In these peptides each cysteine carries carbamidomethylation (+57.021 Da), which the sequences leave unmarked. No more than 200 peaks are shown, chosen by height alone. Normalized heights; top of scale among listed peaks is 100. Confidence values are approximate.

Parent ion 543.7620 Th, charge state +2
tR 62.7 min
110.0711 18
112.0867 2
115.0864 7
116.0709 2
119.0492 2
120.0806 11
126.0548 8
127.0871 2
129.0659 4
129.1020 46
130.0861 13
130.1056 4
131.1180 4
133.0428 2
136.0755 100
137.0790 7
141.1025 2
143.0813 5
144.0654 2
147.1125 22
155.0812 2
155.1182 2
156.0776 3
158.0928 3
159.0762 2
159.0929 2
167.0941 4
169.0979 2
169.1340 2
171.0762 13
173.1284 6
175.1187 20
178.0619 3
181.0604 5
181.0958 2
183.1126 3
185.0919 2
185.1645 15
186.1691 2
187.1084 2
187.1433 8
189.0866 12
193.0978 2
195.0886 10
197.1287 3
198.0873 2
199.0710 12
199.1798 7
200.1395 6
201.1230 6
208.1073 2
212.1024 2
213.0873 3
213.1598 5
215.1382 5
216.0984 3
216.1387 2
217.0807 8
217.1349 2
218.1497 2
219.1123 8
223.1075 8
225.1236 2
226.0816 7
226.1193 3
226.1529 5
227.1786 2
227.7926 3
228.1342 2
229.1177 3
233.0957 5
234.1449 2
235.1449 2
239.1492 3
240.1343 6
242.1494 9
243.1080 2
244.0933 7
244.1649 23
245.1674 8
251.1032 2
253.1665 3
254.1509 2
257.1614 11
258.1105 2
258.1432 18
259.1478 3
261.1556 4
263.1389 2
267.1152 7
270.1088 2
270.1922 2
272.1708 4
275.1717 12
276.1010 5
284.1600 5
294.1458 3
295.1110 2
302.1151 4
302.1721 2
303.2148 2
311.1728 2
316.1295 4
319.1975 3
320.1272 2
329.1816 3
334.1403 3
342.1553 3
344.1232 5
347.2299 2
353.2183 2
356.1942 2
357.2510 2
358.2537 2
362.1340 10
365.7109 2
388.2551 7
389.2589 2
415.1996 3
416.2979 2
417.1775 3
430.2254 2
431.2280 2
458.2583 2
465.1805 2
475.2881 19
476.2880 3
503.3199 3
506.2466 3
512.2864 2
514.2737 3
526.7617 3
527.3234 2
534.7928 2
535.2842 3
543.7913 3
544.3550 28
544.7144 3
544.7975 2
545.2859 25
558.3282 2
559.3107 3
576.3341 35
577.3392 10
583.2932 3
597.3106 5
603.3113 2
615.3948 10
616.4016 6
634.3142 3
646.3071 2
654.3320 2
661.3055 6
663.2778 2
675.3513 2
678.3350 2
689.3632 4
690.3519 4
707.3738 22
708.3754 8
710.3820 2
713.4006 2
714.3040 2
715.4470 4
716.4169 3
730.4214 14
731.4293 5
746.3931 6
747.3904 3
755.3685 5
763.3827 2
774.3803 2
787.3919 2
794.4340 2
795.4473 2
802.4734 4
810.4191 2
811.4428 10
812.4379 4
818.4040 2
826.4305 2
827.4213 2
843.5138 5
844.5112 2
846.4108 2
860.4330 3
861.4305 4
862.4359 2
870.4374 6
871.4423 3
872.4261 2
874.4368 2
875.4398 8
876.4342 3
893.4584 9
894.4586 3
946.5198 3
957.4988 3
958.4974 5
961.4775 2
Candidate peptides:
- ESYMTSLQK (99%)
Mods: none
Chemical formula: C46H75N11O17S
Share of listed intensity explained: 38%
Cleavages seen: 7 of 8
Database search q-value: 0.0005
From protein: A-kinase anchor protein 9 (Akap9, Q70FJ1)
Protein positions: 2626-2634
Species: Mus musculus
Observed mass: 1085.509 Da
Order not shown by the fragments: E1-S2
Assigned peaks:
m/z 147.1125: y1
m/z 275.1717: y2
m/z 388.2551: y3
m/z 475.2881: y4
m/z 576.3341: y5
m/z 707.3738: y6
m/z 870.4374: y7
m/z 217.0807: b2
m/z 129.1020: y1-H2O
m/z 130.0861: y1-NH3
m/z 257.1614: y2-H2O
m/z 258.1432: y2-NH3
m/z 458.2583: y4-NH3
m/z 558.3282: y5-H2O
m/z 559.3107: y5-NH3
m/z 689.3632: y6-H2O
m/z 690.3519: y6-NH3
m/z 199.0710: b2-H2O
m/z 362.1340: b3-H2O
m/z 189.0866: a2
m/z 284.1600: int TSL-H2O
m/z 302.1151: int MTS-H2O
m/z 302.1721: int TSL
m/z 311.1728: int SLQ-H2O
m/z 320.1272: int MTS
m/z 329.1816: int SLQ
m/z 430.2254: int TSLQ
m/z 136.0755: Y immonium
m/z 130.1056: y1-H2O isotope
m/z 137.0790: Y immonium isotope
m/z 259.1478: y2-NH3 isotope
m/z 389.2589: y3 isotope
m/z 476.2880: y4 isotope
m/z 577.3392: y5 isotope
m/z 708.3754: y6 isotope
m/z 871.4423: y7 isotope

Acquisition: Sample: Mus musculus. For digestion, trypsin was used. Which instrument and fragmentation? Orbitrap Exploris 480 and HCD.